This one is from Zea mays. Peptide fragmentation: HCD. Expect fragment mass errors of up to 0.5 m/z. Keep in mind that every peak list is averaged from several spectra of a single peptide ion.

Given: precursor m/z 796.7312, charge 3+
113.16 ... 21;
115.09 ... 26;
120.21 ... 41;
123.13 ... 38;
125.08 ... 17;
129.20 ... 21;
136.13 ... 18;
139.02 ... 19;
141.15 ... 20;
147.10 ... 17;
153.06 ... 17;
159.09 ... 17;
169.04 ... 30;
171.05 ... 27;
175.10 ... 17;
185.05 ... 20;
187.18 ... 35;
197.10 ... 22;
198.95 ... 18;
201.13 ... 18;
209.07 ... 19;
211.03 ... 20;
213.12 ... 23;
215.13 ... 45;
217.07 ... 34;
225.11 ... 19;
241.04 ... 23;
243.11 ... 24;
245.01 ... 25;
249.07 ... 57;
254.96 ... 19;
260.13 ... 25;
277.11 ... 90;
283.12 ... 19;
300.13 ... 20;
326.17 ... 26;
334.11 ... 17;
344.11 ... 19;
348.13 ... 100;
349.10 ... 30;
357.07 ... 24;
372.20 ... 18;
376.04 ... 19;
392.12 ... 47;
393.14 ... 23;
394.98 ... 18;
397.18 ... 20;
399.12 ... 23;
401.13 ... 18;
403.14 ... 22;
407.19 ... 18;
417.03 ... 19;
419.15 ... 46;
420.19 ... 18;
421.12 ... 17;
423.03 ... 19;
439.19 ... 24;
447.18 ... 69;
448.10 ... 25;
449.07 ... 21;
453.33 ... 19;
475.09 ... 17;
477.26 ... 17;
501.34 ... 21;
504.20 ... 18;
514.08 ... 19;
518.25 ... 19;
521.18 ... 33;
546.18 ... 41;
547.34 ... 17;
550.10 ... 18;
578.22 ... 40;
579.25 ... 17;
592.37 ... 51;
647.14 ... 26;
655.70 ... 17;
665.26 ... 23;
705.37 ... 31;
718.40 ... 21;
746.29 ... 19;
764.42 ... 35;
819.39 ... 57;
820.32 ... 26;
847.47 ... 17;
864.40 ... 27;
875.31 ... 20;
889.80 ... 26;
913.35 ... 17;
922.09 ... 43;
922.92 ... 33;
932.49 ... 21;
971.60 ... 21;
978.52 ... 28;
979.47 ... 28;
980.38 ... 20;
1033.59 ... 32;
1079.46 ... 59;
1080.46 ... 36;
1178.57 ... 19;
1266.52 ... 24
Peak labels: y1 (147.10); y2 (260.13); y3 (407.19); y4 (521.18); y5 (592.37); y6 (705.37); y9 (978.52); y10 (1079.46); y11 (1178.57); y17^2+ (922.09); y18^2+ (971.60); b2 (277.11); b3 (348.13); b4 (447.18); b5 (546.18); y2-NH3 (243.11); y4-NH3 (504.20); a2 (249.07); imm F (120.21); b4 13C (448.10); b5 13C (547.34); y10 13C (1080.46)
Candidates:
1. FEAVVPFM(ox)GESVTDGTLANFLK, confident, 99%
Modifications: oxidation on M8; Chemical formula: C109H166N24O34S; Stretches of unproven order: F1-E2, P6-S11, D14-T16